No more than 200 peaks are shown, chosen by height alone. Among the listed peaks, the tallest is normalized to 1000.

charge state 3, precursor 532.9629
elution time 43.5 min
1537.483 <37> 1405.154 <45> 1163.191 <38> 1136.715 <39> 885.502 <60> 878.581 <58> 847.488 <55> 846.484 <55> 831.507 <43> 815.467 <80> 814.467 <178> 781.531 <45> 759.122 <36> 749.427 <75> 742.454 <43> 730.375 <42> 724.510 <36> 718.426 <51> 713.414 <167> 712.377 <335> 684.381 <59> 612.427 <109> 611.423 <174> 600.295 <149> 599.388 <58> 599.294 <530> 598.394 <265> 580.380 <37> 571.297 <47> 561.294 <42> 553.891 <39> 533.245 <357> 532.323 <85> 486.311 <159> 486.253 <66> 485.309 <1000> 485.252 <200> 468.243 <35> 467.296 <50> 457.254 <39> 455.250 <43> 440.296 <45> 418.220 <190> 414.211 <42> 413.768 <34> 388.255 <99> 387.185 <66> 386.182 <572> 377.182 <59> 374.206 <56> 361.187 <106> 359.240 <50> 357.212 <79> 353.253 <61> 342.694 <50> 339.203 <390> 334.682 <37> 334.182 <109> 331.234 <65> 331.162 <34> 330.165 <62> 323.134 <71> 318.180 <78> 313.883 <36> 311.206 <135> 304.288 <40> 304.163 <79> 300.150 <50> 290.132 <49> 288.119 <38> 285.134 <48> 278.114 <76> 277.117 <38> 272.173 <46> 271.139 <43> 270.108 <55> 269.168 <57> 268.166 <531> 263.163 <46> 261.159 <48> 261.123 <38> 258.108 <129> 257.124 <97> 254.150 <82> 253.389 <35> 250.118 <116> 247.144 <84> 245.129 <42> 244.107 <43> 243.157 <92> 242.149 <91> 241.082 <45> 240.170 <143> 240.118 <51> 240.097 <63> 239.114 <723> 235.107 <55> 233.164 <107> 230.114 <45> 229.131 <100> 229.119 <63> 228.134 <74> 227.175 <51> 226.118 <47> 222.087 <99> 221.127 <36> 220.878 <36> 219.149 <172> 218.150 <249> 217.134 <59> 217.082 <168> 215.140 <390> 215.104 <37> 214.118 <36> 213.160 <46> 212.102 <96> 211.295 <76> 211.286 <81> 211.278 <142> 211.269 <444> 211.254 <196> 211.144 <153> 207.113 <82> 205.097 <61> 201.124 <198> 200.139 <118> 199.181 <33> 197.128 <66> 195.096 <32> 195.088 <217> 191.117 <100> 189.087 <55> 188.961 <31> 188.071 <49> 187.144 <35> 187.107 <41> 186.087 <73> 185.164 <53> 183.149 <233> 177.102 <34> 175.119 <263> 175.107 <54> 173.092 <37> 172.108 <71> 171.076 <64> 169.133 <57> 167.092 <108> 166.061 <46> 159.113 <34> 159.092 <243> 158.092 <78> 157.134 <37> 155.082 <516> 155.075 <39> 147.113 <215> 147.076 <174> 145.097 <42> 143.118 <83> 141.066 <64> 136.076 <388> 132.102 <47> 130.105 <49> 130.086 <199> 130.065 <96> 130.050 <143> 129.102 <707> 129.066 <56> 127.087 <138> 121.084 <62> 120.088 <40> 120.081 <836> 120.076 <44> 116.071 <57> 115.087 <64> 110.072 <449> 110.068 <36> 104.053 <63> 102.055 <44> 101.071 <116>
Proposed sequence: THFVNLATDLPGLAK (prob. 0.99)
Modified residues: none | Molecular formula: C73H117N19O21 | Monoisotopic mass: 1595.8671 Da | Precursor mass error: -0.2 ppm | Matched intensity: 45% | Backbone bonds with an ion: 13 of 14 | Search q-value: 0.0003 | Order not shown by the fragments: T1-H2
Annotated peaks: 147.113 (y1); 218.150 (y2); 331.234 (y3); 388.255 (y4); 485.309 (y5); 243.157 (y5²⁺); 598.394 (y6); 713.414 (y7); 357.212 (y7²⁺); 814.467 (y8); 885.502 (y9); 239.114 (b2); 386.182 (b3); 485.252 (b4); 599.294 (b5); 300.150 (b5²⁺); 712.377 (b6); 129.102 (y1-H2O); 130.086 (y1-NH3); 200.139 (y2-H2O); 201.124 (y2-NH3); 457.254 (a4); 571.297 (a5); 684.381 (a6); 242.149 (int(GLA)); 268.166 (int(LPG)); 270.108 (int(ATD-H2O)); 288.119 (int(ATD)); 330.165 (int(TDL)); 339.203 (int(PGLA)); 361.187 (int(FVN)); 110.072 (imm. H); 120.081 (imm. F); 121.084 (imm. F iso1); 240.118 (b2 iso1); 269.168 (int(LPG) iso1); 387.185 (b3 iso1); 486.253 (b4 iso1); 486.311 (y5 iso1); 600.295 (b5 iso1); 815.467 (y8 iso1)

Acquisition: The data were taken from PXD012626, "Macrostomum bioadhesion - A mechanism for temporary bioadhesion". Taxonomy: Macrostomum lignano. Sample conditions: strain: DV1. Protease for the digest: trypsin. MS2 spectra: HCD, acquired on Q Exactive.